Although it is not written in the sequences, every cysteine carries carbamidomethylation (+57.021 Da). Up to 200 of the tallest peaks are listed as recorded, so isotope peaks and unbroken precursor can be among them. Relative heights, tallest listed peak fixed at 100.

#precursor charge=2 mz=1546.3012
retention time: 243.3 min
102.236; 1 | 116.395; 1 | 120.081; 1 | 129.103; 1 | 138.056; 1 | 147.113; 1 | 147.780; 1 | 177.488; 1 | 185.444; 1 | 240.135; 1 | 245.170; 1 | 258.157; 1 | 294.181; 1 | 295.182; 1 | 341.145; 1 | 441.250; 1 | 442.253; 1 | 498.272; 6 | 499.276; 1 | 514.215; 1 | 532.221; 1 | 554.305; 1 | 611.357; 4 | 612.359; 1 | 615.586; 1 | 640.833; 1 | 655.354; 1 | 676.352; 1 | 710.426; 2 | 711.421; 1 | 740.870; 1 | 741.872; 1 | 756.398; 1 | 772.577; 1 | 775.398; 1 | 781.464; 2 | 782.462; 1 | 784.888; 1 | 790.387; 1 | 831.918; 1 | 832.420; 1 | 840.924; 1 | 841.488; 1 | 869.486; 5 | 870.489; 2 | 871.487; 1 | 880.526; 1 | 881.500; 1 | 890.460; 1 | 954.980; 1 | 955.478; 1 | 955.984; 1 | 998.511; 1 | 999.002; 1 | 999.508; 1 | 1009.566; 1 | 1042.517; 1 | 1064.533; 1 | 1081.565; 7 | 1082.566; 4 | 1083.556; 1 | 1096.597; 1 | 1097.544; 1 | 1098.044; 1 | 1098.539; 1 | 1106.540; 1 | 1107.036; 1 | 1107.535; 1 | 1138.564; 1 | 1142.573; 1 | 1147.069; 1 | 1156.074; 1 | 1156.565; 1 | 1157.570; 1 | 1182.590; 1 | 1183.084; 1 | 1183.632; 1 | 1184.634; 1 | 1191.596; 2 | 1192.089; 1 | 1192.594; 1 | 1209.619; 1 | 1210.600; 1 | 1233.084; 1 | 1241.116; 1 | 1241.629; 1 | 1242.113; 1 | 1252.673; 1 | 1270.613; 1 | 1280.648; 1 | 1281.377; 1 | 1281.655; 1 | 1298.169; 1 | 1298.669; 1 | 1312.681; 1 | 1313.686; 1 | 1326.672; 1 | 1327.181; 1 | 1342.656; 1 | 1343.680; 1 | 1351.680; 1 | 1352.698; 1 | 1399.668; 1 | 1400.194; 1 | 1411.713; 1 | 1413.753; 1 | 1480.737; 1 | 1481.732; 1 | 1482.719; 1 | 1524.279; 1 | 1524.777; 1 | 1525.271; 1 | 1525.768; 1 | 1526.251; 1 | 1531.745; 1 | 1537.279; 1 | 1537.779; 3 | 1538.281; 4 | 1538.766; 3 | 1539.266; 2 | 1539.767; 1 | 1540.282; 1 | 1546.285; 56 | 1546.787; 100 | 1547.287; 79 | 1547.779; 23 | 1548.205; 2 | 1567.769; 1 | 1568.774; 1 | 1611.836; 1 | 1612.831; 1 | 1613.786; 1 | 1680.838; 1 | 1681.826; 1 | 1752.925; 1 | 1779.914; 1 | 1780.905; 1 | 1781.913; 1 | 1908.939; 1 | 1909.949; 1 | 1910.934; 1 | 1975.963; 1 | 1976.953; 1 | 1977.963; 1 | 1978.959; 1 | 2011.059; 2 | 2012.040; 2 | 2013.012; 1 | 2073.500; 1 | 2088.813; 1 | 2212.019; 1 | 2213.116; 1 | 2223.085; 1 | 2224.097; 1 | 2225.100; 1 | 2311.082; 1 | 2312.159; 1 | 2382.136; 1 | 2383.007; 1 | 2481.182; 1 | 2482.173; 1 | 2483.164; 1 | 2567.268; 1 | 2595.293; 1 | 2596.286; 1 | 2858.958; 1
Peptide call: RTGPAATTLPDGAAAESLVESSEVAVIGFFK
Posterior probability: 99%
Not ruled out: none found
Calculated mass: 3090.5873 Da; Bonds covered: 25 of 30; Organism: Homo sapiens
Ion assignments: y1 +K = 147.113 | y2 +F = 294.181 | y3 +F = 441.250 | y4 +G = 498.272 | y5 +I = 611.357 | y6 +V = 710.426 | y7 +A = 781.464 | y8 +V = 880.526 | y9 +E = 1009.566 | y10 +S = 1096.597 | y11 +S = 1183.632 | y12 +E = 1312.681 | y15 +SLV = 1611.836 | y20 = 2011.059 | y22 +PD = 2223.085 | b2 +RT = 258.157 | b6 = 554.305 | b7 +T = 655.354 | b8 +T = 756.398 | b9 +L = 869.486 | b11 +PD = 1081.565 | b12 +G = 1138.564 | b13 +A = 1209.619 | b14 +A = 1280.648 | b15 +A = 1351.680 | b15^2 = 676.352 | b16 +E = 1480.737 | b16^2 = 740.870 | b17 +S = 1567.769 | b18 +L = 1680.838 | b18^2 = 840.924 | b19 +V = 1779.914 | b19^2 = 890.460 | b20 +E = 1908.939 | b20^2 = 954.980 | b21^2 +S = 998.511 | b23^2 +SE = 1106.540 | b24^2 +V = 1156.074 | b25 +A = 2382.136 | b25^2 = 1191.596 | b26^2 +V = 1241.116 | y1-18 = 129.103 | y24-17^2 = 1210.600 | b11-17 = 1064.533 | b17-18^2 = 775.398 | b18-18^2 = 831.918 | b23-18^2 = 1097.544 | b24-18^2 = 1147.069 | b25-18^2 = 1182.590 | a9 = 841.488 | a17 = 1539.767 | precursor-18^2 = 1537.279 | precursor-17^2 = 1537.779 | int PAA = 240.135 | int PDGA = 341.145 | imm F = 120.081 | y2 13C = 295.182 | y3 13C = 442.253 | y4 13C = 499.276 | y5 13C = 612.359 | y7 13C = 782.462 | b18-18^2 13C = 832.420 | b9 13C = 870.489 | b9 13C2 = 871.487 | b20^2 13C = 955.478 | b20^2 13C2 = 955.984 | b11 13C = 1082.566 | b23-18^2 13C = 1098.044 | b23-18^2 13C2 = 1098.539 | b23^2 13C = 1107.036 | b23^2 13C2 = 1107.535 | b25-18^2 13C = 1183.084 | y11 13C = 1184.634 | b25^2 13C = 1192.089 | b25^2 13C2 = 1192.594 | b14 13C = 1281.655 | y12 13C = 1313.686 | b16 13C = 1481.732 | precursor-17^2 13C = 1538.281 | b17 13C = 1568.774 | y15 13C = 1612.831 | b19 13C = 1780.905 | b19 13C2 = 1781.913 | b20 13C = 1909.949 | y22 13C = 2224.097 | y22 13C2 = 2225.100

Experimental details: The sample is from Homo sapiens. Sample conditions: material: cells; extract: HLA class I bound peptides (immunoprecipitation); fraction: SCX fraction 3. Peptides were fragmented with HCD.